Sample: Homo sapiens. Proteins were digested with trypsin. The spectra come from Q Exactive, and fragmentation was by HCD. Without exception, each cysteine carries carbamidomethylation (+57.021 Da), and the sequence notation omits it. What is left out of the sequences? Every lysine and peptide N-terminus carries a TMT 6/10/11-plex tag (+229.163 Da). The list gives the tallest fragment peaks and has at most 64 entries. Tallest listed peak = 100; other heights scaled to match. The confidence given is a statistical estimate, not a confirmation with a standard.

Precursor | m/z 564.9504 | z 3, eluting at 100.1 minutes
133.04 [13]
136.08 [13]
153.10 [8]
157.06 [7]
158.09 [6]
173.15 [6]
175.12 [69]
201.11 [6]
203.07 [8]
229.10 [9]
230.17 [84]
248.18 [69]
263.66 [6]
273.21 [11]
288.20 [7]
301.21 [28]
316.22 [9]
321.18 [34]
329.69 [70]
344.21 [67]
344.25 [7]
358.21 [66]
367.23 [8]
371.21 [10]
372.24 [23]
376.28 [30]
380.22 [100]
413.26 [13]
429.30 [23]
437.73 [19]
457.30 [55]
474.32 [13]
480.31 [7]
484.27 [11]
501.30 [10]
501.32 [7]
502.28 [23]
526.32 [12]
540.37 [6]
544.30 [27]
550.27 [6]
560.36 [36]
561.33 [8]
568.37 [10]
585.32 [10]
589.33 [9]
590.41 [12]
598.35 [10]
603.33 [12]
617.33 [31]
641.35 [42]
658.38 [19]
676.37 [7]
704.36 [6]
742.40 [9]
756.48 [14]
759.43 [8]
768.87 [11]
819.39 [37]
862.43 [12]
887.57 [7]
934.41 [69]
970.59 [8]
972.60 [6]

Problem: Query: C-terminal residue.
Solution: Arginine (R)

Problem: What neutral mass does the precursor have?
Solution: First m/z − 1.00728, then × 3: 1691.829 Da.

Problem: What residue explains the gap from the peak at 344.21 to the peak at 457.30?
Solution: Gap 113.09: leucine or isoleucine (L/I), residue mass 113.08.

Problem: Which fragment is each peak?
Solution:
y1 +R	175.12
y4 +MVR	561.33
y5 +P	658.38
y5^2	329.69
y6 +T	759.43
y6^2	380.22
y7^2 +D	437.73
b1 +N	344.21
b2 +L	457.30
b3 +C	617.33
b4 +S	704.36
b5 +D	819.39
b6 +D	934.41
y1-17	158.09
y3-17	413.26
y4-17	544.30
y5-17	641.35
y5-17^2	321.18
y6-17	742.40
y6-18^2	371.21
a1	316.22
a2	429.30
a3	589.33
a4	676.37
internal PM-28	201.11
internal SD	203.07
internal PM	229.10
internal PMVR	484.27
imm. C(cam)	133.04
intact tag	230.17

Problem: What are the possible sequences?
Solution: {"NLCSDDTPMVRR": "high, 99%"}

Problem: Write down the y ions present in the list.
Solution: y1, y4, y5, y6 and y7.

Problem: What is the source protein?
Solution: Serine/threonine-protein phosphatase 2A 65 kDa regulatory subunit A alpha isoform (PPP2R1A, P30153), residues 172 to 183.